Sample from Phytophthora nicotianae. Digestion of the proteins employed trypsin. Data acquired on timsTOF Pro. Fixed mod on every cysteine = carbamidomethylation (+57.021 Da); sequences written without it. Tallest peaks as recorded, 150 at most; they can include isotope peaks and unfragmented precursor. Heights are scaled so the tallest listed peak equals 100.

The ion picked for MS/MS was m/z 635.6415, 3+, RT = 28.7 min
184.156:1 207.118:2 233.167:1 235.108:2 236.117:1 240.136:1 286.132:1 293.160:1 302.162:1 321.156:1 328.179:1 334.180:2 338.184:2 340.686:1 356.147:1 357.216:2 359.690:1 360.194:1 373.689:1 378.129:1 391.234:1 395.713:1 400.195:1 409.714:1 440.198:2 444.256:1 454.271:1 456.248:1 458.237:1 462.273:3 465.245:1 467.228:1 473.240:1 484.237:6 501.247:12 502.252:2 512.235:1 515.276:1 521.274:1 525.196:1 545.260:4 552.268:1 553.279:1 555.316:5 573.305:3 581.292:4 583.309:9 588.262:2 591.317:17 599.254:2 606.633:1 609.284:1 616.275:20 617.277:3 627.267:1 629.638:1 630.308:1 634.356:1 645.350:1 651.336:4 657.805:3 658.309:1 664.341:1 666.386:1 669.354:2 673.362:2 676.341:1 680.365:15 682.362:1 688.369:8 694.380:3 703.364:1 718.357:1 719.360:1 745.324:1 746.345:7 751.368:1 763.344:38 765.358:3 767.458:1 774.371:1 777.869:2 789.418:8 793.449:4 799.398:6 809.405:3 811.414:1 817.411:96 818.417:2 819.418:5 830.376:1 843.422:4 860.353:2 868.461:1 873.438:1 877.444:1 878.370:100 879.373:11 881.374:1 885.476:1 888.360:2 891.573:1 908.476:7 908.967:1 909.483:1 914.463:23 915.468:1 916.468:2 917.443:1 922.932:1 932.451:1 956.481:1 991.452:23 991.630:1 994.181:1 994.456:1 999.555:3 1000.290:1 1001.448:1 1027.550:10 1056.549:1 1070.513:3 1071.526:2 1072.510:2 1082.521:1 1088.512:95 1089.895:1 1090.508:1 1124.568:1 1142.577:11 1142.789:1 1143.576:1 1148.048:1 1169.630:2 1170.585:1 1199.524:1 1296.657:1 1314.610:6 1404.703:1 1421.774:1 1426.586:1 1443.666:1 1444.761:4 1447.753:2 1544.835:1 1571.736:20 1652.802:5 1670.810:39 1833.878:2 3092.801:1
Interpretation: AYVKEPEPIDFDYYR, probability 99%
PTMs: none
Molecular formula: C90H125N19O27
Calculated mass: 1903.8992 Da
Explained intensity: 78%
Backbone bonds with an ion: 13 of 14
Interpreted peaks: 235.108 (b2+), 321.156 (y2-NH3+), 334.180 (b3+), 338.184 (y2+), 356.147 (internal-EPE), 357.216 (internal-VKE), 378.129 (internal-DFD), 391.234 (internal-YVK), 454.271 (internal-VKEP), 462.273 (b4+), 473.240 (internal-PIDF), 501.247 (y3+), 502.252 (y3+ isotope), 552.268 (internal-PEPID), 573.305 (b5-H2O+), 591.317 (b5+), 599.254 (y4-NH3+), 609.284 (y9++), 616.275 (y4+), 617.277 (y4+ isotope), 629.638 (precursor-H2O+++), 657.805 (y10++), 658.309 (y10++ isotope), 688.369 (b6+), 763.344 (y5+), 777.869 (y12-NH3++), 789.418 (a7+), 799.398 (b7-H2O+), 817.411 (b7+), 818.417 (b7+ isotope), 860.353 (y6-H2O+), 878.370 (y6+), 879.373 (y6+ isotope), 914.463 (b8+), 915.468 (b8+ isotope), 917.443 (y14++), 991.452 (y7+), 999.555 (a9+), 1027.550 (b9+), 1088.512 (y8+), 1124.568 (b10-H2O+), 1142.577 (b10+), 1143.576 (b10+ isotope), 1314.610 (y10+), 1571.736 (y12+), 1652.802 (y13-H2O+), 1670.810 (y13+), 1833.878 (y14+)